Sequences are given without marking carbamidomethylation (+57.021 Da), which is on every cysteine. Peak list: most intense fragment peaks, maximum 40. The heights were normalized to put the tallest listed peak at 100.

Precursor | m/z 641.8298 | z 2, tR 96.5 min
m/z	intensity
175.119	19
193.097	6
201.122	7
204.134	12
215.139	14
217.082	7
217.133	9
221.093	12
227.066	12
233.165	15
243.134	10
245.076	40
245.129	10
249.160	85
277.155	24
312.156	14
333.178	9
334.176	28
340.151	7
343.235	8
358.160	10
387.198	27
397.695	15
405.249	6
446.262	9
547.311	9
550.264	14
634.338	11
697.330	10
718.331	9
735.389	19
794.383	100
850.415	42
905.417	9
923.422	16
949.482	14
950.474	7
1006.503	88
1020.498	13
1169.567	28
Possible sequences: {"IYGVDTSTLEGK": "almost certain, 99%"}
Modified residues: none; Error: -0.2 ppm; Share of listed intensity explained: 54%; Bonds covered: 10 of 11; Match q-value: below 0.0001; Organism: Aquifex aeolicus; Precursor neutral mass: 1281.645 Da
Fragment ions: {"YG-CO internal": 193.097, "y2": 204.134, "TL internal": 215.139, "DT internal": 217.082, "YG internal": 221.093, "LE internal": 243.134, "a2": 249.160, "b2": 277.155, "y3": 333.178, "b3": 334.176, "y4": 446.262, "y5": 547.311, "y6": 634.338, "y7": 735.389, "y8": 850.415, "y9": 949.482, "b9": 950.474, "y10": 1006.503, "y11": 1169.567}

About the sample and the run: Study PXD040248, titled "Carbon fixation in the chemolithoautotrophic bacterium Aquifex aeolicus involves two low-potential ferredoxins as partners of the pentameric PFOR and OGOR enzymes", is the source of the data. Species: Aquifex aeolicus. Recorded for this sample: strain: VF5; material: cells; medium: SME mineral medium with thiosulfate under H2/CO2; time: late exponential phase; extract: total protein extract (5% SDS), S-Trap digestion. Protease for the digest: trypsin. MS instrument: Q Exactive | fragmentation: HCD.